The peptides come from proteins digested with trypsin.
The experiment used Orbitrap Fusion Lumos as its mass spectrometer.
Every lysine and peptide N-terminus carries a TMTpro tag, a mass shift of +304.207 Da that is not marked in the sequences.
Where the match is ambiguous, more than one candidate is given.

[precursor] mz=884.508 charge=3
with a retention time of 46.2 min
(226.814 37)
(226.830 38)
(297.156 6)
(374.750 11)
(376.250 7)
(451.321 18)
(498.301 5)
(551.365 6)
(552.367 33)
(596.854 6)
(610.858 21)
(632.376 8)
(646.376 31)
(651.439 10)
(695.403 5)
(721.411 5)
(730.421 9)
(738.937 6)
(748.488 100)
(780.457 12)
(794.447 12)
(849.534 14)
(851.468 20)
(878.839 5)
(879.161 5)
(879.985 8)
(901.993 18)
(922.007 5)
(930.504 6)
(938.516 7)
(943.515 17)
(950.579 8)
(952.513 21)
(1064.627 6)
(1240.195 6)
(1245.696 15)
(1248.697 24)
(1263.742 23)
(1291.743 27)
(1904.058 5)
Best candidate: APRPAPTPQAPAQNTTPVTK (confidence 0.99)
Modifications: only the fixed ones
Elemental formula: C105[13C]14H197N29[15N]4O34
Explained intensity: 76%
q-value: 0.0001
Precursor neutral mass: 2650.502 Da
Residues the ladder does not order: P2-T7, P8-Q9
Interpreted peaks: 297.156 int PQA, 374.750 y_4++, 376.250 b_1+, 451.321 y_1+, 498.301 b_7++, 552.367 y_2+, 596.854 y_8++, 610.858 b_9++, 632.376 y_9++, 646.376 b_10++, 651.439 y_3+, 721.411 b_12-H2O++, 730.421 b_12++, 748.488 y_4+, 780.457 b_5-NH3+, 794.447 b_13++, 849.534 y_5+, 851.468 b_14++, 878.839 prec-NH3+++, 901.993 b_15++, 943.515 b_16-H2O++, 950.579 y_6+, 952.513 b_16++, 1064.627 y_7+, 1245.696 y_9-H2O+, 1263.742 y_9+, 1291.743 b_10+, 1904.058 b_16+